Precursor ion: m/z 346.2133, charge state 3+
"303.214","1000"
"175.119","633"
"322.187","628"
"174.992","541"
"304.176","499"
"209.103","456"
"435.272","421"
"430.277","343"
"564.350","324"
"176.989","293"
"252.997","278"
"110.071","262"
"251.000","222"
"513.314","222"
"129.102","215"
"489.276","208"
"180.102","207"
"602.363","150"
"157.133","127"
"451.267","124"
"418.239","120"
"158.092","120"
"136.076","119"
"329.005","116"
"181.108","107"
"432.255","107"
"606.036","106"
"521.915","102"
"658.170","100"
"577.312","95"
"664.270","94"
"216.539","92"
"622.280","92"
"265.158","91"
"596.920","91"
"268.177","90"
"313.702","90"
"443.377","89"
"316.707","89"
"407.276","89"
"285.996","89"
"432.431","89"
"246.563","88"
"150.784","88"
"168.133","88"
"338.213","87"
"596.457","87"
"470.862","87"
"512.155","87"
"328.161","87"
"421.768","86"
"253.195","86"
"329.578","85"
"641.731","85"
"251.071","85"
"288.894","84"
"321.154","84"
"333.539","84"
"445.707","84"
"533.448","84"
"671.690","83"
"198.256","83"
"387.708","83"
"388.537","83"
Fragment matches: 175.119 y1 +R; 303.214 y2 +K; 418.239 y3 +D; 489.276 y4 +A; 602.363 y5 +I; 209.103 b2 +HA; 322.187 b3 +I; 435.272 b4 +I; 158.092 y1-NH3; 304.176 b3-H2O; 181.108 a2; 407.276 a4; 110.071 immonium H
Assignment: HAIIIADKR (confident, 99%)

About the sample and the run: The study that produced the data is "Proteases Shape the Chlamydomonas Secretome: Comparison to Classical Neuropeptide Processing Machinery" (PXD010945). Organism(s): Chlamydomonas reinhardtii. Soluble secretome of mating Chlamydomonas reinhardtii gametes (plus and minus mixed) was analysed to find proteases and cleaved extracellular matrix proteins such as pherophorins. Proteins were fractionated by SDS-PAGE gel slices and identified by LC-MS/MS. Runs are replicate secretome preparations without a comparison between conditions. Conditions of this sample: material: soluble secretome of mating gametes; extract: SDS-PAGE gel slice, tryptic digest. Enzyme used for proteolysis: trypsin. Recorded on Orbitrap Fusion.